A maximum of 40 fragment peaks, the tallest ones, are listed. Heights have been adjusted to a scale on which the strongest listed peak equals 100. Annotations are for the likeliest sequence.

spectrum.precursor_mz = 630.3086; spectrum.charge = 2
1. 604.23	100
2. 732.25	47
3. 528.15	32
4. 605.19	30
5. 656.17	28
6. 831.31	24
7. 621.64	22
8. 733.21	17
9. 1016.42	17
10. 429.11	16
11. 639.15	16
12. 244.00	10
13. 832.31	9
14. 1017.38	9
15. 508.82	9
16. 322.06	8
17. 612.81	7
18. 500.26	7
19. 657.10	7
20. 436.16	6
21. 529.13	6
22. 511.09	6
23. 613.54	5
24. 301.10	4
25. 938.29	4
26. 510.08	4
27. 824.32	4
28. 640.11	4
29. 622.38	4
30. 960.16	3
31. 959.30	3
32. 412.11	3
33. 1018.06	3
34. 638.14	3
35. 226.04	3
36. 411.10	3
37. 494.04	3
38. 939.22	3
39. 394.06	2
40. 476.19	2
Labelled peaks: 322.06 = y2+ +FR; 436.16 = y3+ +N; 604.23 = y5+ +PA; 732.25 = y6+ +Q; 831.31 = y7+ +V; 959.30 = y8+ +Q; 1016.42 = y9+ +G; 508.82 = y9++; 244.00 = b2+ +NE; 301.10 = b3+ +G; 429.11 = b4+ +Q; 528.15 = b5+ +V; 656.17 = b6+ +Q; 824.32 = b8+ +PA; 938.29 = b9+ +N; 226.04 = b2-H2O+; 411.10 = b4-H2O+; 412.11 = b4-NH3+; 510.08 = b5-H2O+; 511.09 = b5-NH3+; 638.14 = b6-H2O+; 639.15 = b6-NH3+; 529.13 = b5+ isotope; 605.19 = y5+ isotope; 640.11 = b6-NH3+ isotope; 657.10 = b6+ isotope; 733.21 = y6+ isotope; 832.31 = y7+ isotope; 939.22 = b9+ isotope; 1017.38 = y9+ isotope
Best match: NEGQVQPANFR
Match confidence: confident
Mods: none | Calculated mass: 1258.6054 Da | Precursor mass error: -2.2 ppm | Share of listed intensity explained: 88% | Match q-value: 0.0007 | Observed mass: 1258.603 Da | Order taken from the database: N1-E2, P7-A8, F10-R11

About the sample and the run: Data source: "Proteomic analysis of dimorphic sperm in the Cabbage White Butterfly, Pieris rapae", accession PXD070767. organism=Pieris rapae rapae. Sample conditions: health: wild-caught adult male. The peptides result from digestion with trypsin. How were the spectra acquired? On Orbitrap Fusion Lumos, using CID. Fragments were measured at unit resolution, so match them within 0.5 m/z.